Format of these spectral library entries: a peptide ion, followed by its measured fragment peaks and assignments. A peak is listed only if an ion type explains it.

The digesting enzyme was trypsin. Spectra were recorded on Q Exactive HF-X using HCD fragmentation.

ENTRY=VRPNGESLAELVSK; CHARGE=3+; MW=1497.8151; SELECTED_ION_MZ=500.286
#1 (646.386,999) "y6"
#2 (234.148,498) "y2"
#3 (722.368,488) "b7-H2O"
#4 (653.345,455) "b6"
#5 (740.379,436) "b7"
#6 (575.348,409) "y5"
#7 (129.104,385) "y1-H2O"
#8 (524.302,337) "b5"
#9 (239.154,322) "b2-NH3"
#10 (147.115,317) "y1"
#11 (272.164,301) "int SLA"
#12 (314.176,288) "int LAE"
#13 (102.057,272) "immonium E"
#14 (333.218,266) "y3"
#15 (446.307,250) "y4"
#16 (256.180,239) "b2"
#17 (846.501,236) "y8"
#18 (342.207,234) "int ELV"
#19 (130.088,196) "y1-NH3"
#20 (759.467,178) "y7"
#21 (625.354,133) "a6"
Estimated confidence: confident

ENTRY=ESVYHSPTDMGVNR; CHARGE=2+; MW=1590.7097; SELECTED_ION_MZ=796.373
#1 (889.432,999) "y8"
#2 (976.465,933) "y9"
#3 (787.367,877) "parent-H2O²⁺"
#4 (576.301,440) "y5"
#5 (1113.524,384) "y10"
#6 (557.266,343) "y10²⁺"
#7 (703.315,311) "b6"
#8 (110.073,304) "immonium H"
#9 (616.282,289) "b5"
#10 (298.144,249) "b3-H2O"
#11 (316.155,216) "b3"
#12 (588.285,210) "a5"
#13 (638.799,197) "y11²⁺"
#14 (548.262,193) "y10-H2O²⁺"
#15 (685.303,168) "b6-H2O"
#16 (301.134,165) "int YH"
#17 (225.101,165) "int HS"
#18 (136.078,131) "immonium Y"
#19 (598.271,121) "b5-H2O"
#20 (1016.451,97) "b9"
#21 (1276.596,96) "y11"
#22 (175.122,80) "y1"
#23 (629.790,79) "y11-H2O²⁺"
#24 (388.166,71) "int YHS"
#25 (217.086,68) "b2"
#26 (199.074,67) "b2-H2O"
#27 (731.850,67) "y13²⁺"
#28 (688.333,55) "y12²⁺"
#29 (675.321,54) "a6"
#30 (273.138,52) "int YH-CO"
#31 (445.257,49) "y4"
#32 (998.430,47) "b9-H2O"
Estimated confidence: confident

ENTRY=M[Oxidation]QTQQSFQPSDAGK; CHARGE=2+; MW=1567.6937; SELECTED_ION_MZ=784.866
#1 (574.292,999) "y6"
#2 (276.106,421) "b2"
#3 (936.450,252) "y9"
#4 (1293.633,199) "y12"
#5 (275.176,190) "y3"
#6 (204.137,156) "y2"
#7 (1175.543,129) "y11-NH3"
#8 (849.417,129) "y8"
#9 (685.322,119) "y7-NH3"
#10 (259.077,116) "b2-NH3"
#11 (377.154,114) "b3"
#12 (1064.512,103) "y10"
#13 (212.106,99) "b2-CH4SO"
#14 (1192.564,97) "y11"
#15 (702.342,96) "y7"
#16 (147.115,91) "y1"
#17 (775.856,86) "parent-H2O²⁺"
#18 (633.278,84) "b5"
#19 (487.207,82) "b4-H2O"
#20 (1047.490,77) "y10-NH3"
#21 (505.214,77) "b4"
#22 (129.104,73) "y1-H2O"
#23 (995.436,64) "b8"
#24 (390.203,63) "y4"
#25 (477.234,46) "y5"
#26 (359.142,43) "b3-H2O"
#27 (101.073,40) "immonium Q"
#28 (230.115,39) "int QT"
#29 (313.153,37) "b3-CH4SO"
#30 (556.273,36) "y6-H2O"
#31 (371.159,35) "int PSDA"
#32 (258.092,31) "b2-H2O"
Estimated confidence: confident

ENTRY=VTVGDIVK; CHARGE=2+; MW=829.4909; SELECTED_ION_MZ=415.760
#1 (201.126,999) "b2"
#2 (173.131,572) "a2"
#3 (630.391,524) "y6"
#4 (731.441,411) "y7"
#5 (531.321,302) "y5"
#6 (183.116,180) "b2-H2O"
#7 (147.115,177) "y1"
#8 (129.104,173) "y1-H2O"
#9 (246.185,139) "y2"
#10 (229.121,138) "int DI"
#11 (286.144,130) "int GDI"
#12 (385.214,125) "int VGDI"
#13 (357.221,101) "b4"
#14 (130.088,91) "y1-NH3"
#15 (272.128,89) "int VGD"
#16 (282.186,87) "b3-H2O"
#17 (359.270,82) "y3"
#18 (258.149,71) "int TVG"
#19 (373.176,43) "int TVGD"
#20 (300.197,31) "b3"
#21 (567.322,30) "b6-H2O"
#22 (474.298,30) "y4"
Estimated confidence: confident